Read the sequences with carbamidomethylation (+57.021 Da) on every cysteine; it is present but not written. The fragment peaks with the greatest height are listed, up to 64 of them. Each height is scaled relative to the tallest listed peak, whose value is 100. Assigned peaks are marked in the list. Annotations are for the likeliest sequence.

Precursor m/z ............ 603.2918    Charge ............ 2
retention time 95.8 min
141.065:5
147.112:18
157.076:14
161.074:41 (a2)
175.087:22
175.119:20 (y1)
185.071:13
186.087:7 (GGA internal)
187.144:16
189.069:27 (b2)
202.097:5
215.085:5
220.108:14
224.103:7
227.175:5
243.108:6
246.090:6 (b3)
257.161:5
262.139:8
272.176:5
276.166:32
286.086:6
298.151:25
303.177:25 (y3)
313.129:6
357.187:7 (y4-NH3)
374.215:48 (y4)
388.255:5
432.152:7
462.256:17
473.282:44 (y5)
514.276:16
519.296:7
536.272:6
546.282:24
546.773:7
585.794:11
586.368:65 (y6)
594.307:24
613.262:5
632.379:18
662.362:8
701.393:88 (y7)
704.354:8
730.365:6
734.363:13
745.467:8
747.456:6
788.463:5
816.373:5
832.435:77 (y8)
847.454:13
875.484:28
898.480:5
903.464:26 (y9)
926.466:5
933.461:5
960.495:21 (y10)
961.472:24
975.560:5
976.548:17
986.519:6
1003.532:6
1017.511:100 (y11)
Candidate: GMGGAMDLVAGAR
Posterior probability: 99%
Modifications: none; Formula: C48H84N16O16S2; Calculated mass: 1204.5693 Da; Mass error: -0.2 ppm; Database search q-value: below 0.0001; Neutral mass: 1204.569 Da

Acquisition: The sample: organism: Bdellovibrio bacteriovorus; material: cells; extract: whole cell extract; method: Q Exactive, HCD, 120 min gradient. Proteins were proteolysed with trypsin. Tandem mass spectra were obtained by HCD.